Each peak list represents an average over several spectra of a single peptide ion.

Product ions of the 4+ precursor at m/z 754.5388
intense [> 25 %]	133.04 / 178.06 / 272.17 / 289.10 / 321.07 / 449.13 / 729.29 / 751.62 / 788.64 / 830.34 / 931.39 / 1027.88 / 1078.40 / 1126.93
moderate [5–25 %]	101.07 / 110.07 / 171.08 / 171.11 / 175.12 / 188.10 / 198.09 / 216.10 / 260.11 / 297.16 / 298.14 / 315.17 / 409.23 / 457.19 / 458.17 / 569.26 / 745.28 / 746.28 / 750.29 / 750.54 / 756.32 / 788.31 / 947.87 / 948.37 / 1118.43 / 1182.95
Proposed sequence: QSVC[+57.0215]C[+57.0215]QPTC[+57.0215]C[+57.0215]RPTC[+57.0215]C[+57.0215]ETTC[+57.0215]C[+57.0215]HPR
P(correct): 99%
Modifications: carbamidomethylation on C4, carbamidomethylation on C5, carbamidomethylation on C9, carbamidomethylation on C10, carbamidomethylation on C14, carbamidomethylation on C15, carbamidomethylation on C19 and carbamidomethylation on C20
Formula: C112H183N41O41S8
Monoisotopic mass: 3014.1261 Da
Explained intensity: 83%
Bond coverage: 13 of 22
Source protein: Keratin-associated protein 4-7 (KRTAP4-7, Q9BYR0)
Taxon: Homo sapiens
Order not shown by the fragments: Q1-S2, C4-Q6, C10-E16
Fragment matches: y1 175.12; y2 272.17; y3 409.23; y4 569.26; y5 729.29; y6 830.34; y7 931.39; y14^2 947.87; y15^2 1027.88; y16^2 1078.40; y17^2 1126.93; y17^3 751.62; b2 216.10; b3 315.17; y17-17^2 1118.43; b2-18 198.09; b3-18 297.16; b3-17 298.14; b4-18 457.19; b4-17 458.17; b6-18 745.28; a1 101.07; a2 188.10; prec-17^4 750.29; internal-VC[+57.0215] 260.11; internal-C[+57.0215]Q 289.10; internal-C[+57.0215]C[+57.0215] 321.07; internal-C[+57.0215]C[+57.0215]Q 449.13; immonium H 110.07; immonium C(cam) 133.04; prec-17^4 13C 750.54; y14^2 13C 948.37

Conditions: Origin (species): Homo sapiens. Note that fragmentation was by HCD.